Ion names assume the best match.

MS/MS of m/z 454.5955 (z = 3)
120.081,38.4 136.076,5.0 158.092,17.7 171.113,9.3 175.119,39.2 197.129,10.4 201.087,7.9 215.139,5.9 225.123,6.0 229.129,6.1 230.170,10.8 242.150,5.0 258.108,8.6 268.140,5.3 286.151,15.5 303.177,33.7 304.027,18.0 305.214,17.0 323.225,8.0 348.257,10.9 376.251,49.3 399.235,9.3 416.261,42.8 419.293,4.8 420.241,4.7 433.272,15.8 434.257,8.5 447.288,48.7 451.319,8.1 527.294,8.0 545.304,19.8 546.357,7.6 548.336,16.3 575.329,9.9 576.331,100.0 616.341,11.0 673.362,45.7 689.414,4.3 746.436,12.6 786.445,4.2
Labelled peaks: y(1) +R 175.119, y(3) +GA 303.177, y(4) +L 416.261, y(5) +E 545.304, y(6) +A 616.341, y(7) +G 673.362, y(8) +L 786.445, b(1) +[TMTpro]-A 376.251, b(2) +A 447.288, b(3) +E 576.331, b(4) +L 689.414, b(5) +G 746.436, y(1)-17 158.092, y(2)-17 229.129, y(3)-17 286.151, y(4)-17 399.235, y(5)-18 527.294, a(1) 348.257, a(2) 419.293, a(3) 548.336, LG internal 171.113, AE internal 201.087, LGA internal 242.150, GAE internal 258.108, whole tag 305.214
Interpretation: [TMTpro]-AAELGAELGAR, 0.99
Elemental formula: C52[13C]7H101N15[15N]2O19; Explained intensity: 77%; Bonds covered: 9 of 10; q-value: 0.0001; Measured neutral mass: 1360.765 Da; Order not shown by the fragments: G9-A10

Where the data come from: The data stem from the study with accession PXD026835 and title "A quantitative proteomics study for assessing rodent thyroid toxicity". Species of origin: Rattus norvegicus. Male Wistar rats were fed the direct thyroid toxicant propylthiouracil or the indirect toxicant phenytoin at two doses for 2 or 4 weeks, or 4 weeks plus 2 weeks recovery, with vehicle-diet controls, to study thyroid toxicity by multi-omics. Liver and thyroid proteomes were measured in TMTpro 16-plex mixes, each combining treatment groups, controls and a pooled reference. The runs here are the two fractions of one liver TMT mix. Sample conditions: strain: Wistar (RjHan:WI), male; material: liver; fraction: 2. Proteins were proteolysed with trypsin. The instrument in this experiment was Q Exactive HF; ions were fragmented by HCD.